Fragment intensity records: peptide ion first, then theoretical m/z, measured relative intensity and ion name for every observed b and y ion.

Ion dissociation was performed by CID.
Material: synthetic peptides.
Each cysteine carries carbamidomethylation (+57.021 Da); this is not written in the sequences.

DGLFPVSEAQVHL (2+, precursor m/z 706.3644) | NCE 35
(269.161,1) (y2)
(286.140,18) (b3)
(433.208,17) (b4)
(490.264,13) (y9 2+)
(496.288,4) (y4)
(530.261,1) (b5)
(563.798,40) (y10 2+)
(567.325,4) (y5)
(620.340,2) (y11 2+)
(629.329,6) (b6)
(640.817,4) (b12 2+)
(648.851,3) (y12 2+)
(696.367,5) (y6)
(783.400,10) (y7)
(845.404,3) (b8)
(882.468,3) (y8)
(916.441,4) (b9)
(979.521,100) (y9)
(1044.500,1) (b10)
(1126.589,9) (y10)
(1143.568,2) (b11)

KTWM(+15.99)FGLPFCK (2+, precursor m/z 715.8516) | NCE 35
(230.150,2) (b2)
(307.143,16) (y2)
(416.229,2) (b3)
(454.212,6) (y3)
(551.265,100) (y4)
(563.265,2) (b4)
(601.280,4) (y9 2+)
(651.804,5) (y10 2+)
(664.349,5) (y5)
(721.370,7) (y6)
(767.354,4) (b6)
(868.439,23) (y7)
(880.439,64) (b7)
(977.491,3) (b8)
(1015.474,13) (y8)
(1124.560,14) (b9)
(1201.553,16) (y9)
(1284.590,12) (b10)
(1302.601,25) (y10)

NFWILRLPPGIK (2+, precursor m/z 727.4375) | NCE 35
(260.197,2) (y2)
(262.119,6) (b2)
(317.218,4) (y3)
(414.271,18) (y4)
(415.737,5) (b6 2+)
(447.300,2) (y8 2+)
(448.198,41) (b3)
(503.842,4) (y9 2+)
(511.324,79) (y5)
(520.806,5) (b8 2+)
(561.282,11) (b4)
(569.332,4) (b9 2+)
(596.882,61) (y10 2+)
(597.843,13) (b10 2+)
(624.408,30) (y6)
(654.385,13) (b11 2+)
(670.416,16) (y11 2+)
(674.366,5) (b5)
(780.509,28) (y7)
(830.467,52) (b6)
(893.593,47) (y8)
(943.551,100) (b7)
(1006.677,41) (y9)
(1040.604,15) (b8)
(1192.756,24) (y10)
(1194.678,14) (b10)
(1307.762,29) (b11)

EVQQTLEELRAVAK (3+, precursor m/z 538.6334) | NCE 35
(393.745,5) (y7 2+)
(458.267,21) (y8 2+)
(514.809,21) (y9 2+)
(565.332,42) (y10 2+)
(629.362,100) (y11 2+)
(693.391,39) (y12 2+)

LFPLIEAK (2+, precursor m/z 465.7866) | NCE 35
(218.150,1) (y2)
(261.160,39) (b2)
(335.710,58) (y6 2+)
(409.245,2) (y7 2+)
(573.361,1) (y5)
(670.413,100) (y6)
(713.423,1) (b6)

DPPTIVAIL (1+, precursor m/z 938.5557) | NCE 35
(524.271,2) (b5)
(623.340,10) (b6)
(694.377,21) (b7)
(726.476,2) (y7)
(807.461,100) (b8)
(823.529,2) (y8)